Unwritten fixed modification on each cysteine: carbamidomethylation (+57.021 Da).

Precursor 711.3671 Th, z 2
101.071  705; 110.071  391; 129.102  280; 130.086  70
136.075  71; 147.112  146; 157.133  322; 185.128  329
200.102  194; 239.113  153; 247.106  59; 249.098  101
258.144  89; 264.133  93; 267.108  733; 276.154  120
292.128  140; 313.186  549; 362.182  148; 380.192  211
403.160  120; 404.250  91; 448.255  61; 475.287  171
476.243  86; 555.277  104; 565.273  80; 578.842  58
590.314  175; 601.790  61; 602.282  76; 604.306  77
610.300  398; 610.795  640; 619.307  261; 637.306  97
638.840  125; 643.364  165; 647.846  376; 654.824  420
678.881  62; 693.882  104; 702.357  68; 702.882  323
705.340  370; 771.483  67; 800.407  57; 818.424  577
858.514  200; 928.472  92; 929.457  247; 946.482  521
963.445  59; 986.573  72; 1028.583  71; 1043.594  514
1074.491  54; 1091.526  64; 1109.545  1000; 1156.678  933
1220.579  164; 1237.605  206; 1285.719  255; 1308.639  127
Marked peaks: 147.112 = y1, 276.154 = y2, 404.250 = y3, 475.287 = y4, 590.314 = y5, 705.340 = y6, 818.424 = y7, 946.482 = y8, 1109.545 = y9, 555.277 = y9²⁺, 1237.605 = y10, 619.307 = y10²⁺, 1308.639 = y11, 654.824 = y11²⁺, 185.128 = b2, 313.186 = b3, 604.306 = b5, 129.102 = y1-H2O, 130.086 = y1-NH3, 258.144 = y2-H2O, 800.407 = y7-H2O, 928.472 = y8-H2O, 929.457 = y8-NH3, 1091.526 = y9-H2O, 1220.579 = y10-NH3, 610.300 = y10-H2O²⁺, 610.795 = y10-NH3²⁺, 157.133 = a2, 702.357 = parent-H2O²⁺, 200.102 = internal-AQ, 264.133 = internal-QY-CO, 292.128 = internal-QY, 101.071 = imm. Q, 136.075 = imm. Y
Proposed peptide: IAQYQLDDAKEK [0.99]
Modified residues: none
Elemental formula: C62H100N16O22
Error: -0.1 ppm
Explained intensity: 61%
Bond coverage: 11 of 11
Precursor neutral mass: 1420.720 Da
Order taken from the database: none
Probable co-eluting peptide: HEIGQSAVNALRK (2+, m/z 711.90): 267.108 = b2, 380.192 = b3, 565.273 = b5, 771.483 = y7, 858.514 = y8, 986.573 = y9, 1043.594 = y10, 1156.678 = y11, 1285.719 = y12

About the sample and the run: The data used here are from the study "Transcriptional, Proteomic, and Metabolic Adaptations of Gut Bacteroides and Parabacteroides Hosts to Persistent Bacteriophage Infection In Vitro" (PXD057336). Digestion protease: trypsin. Spectra from Orbitrap Exploris 480, fragmentation method HCD.